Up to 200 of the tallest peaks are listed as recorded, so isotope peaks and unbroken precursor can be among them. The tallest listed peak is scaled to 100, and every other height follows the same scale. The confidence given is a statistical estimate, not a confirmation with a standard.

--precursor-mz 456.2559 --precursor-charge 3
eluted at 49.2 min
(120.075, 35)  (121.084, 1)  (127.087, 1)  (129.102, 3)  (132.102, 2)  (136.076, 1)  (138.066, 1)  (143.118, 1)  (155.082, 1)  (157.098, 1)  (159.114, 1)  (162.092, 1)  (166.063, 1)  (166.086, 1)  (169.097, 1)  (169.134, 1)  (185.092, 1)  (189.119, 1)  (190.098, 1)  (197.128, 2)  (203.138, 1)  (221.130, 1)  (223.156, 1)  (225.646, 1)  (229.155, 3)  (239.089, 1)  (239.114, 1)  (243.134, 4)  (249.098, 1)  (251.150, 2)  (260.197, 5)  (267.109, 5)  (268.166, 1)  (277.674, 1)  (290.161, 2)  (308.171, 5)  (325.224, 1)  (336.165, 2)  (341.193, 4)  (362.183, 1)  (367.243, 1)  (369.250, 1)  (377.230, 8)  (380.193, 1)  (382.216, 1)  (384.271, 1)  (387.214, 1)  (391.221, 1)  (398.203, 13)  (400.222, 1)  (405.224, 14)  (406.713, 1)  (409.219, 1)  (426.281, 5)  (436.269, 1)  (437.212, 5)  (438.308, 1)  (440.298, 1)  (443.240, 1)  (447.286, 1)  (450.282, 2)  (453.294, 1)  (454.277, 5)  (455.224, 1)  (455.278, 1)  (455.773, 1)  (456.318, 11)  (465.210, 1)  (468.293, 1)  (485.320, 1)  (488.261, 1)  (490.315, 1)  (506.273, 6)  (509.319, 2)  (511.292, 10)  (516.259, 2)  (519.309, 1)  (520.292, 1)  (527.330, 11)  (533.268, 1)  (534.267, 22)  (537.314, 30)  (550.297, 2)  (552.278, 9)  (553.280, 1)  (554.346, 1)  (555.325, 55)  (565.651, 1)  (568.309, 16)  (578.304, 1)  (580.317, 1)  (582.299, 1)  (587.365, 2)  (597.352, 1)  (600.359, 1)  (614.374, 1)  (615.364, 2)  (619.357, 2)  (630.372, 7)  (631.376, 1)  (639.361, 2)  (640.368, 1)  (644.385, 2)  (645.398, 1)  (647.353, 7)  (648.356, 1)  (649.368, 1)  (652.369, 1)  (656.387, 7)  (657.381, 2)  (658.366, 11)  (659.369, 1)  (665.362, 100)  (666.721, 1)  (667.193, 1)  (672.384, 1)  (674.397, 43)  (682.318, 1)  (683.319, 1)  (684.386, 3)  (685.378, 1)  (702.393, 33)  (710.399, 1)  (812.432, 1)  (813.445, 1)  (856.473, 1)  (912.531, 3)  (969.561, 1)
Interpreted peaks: 127.087 -> int. PG-28 | 132.102 -> y1 | 155.082 -> int. PG | 157.098 -> a2 | 185.092 -> b2 | 223.156 -> int. LH-28 | 239.114 -> int. HE-28 | 243.134 -> y2-18 | 249.098 -> int. HE-18 | 251.150 -> int. LH | 267.109 -> int. HE | 268.166 -> int. PGL | 308.171 -> int. GLH | 341.193 -> b3 | 367.243 -> int. PRI | 380.193 -> y3-18 | 391.221 -> b7-18^2+ | 398.203 -> y3 | 405.224 -> int. PGLH | 426.281 -> a4 | 436.269 -> b4-18 | 437.212 -> int. GLHE | 454.277 -> b4 | 455.278 -> b4 isotope | 468.293 -> int. PRIT | 511.292 -> y4 | 527.330 -> a5 | 534.267 -> int. PGLHE | 537.314 -> b5-18 | 550.297 -> y5-18 | 555.325 -> b5 | 568.309 -> y5 | 615.364 -> int. PRITF | 647.353 -> y6-18 | 648.356 -> y6-18 isotope | 665.362 -> y6 | 674.397 -> a6 | 684.386 -> b6-18 | 702.393 -> b6 | 812.432 -> y7 | 856.473 -> b8
First choice: SPRITFPGLHEL
Probability: 0.99
Not ruled out: n/a
PTMs: none
Molecular formula: C63H99N17O17
Theoretical neutral mass: 1365.7405 Da
Precursor error: +3.9 ppm
Bond coverage: 9 of 11
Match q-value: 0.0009
Source protein: Tyrosine-protein kinase Lck (LCK, P06239)
Observed mass: 1365.746 Da
Order not shown by the fragments: S1-P2, H10-E11

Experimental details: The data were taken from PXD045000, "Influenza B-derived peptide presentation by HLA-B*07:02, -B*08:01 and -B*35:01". Origin (species): Homo sapiens. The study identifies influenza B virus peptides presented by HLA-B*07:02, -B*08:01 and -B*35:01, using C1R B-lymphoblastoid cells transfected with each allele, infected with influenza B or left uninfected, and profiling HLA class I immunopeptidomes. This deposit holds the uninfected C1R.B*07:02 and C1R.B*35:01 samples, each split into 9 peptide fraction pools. Sample conditions: strain: C1R.B*07:02; material: B-lymphoblastoid cells; genotype: transfected with HLA-B*07:02; treatment: uninfected; extract: HLA class I peptides immunopurified with W6/32 antibody; fraction: pool 8. There was no protease digestion in this experiment. Mass spectrometer used: Q Exactive.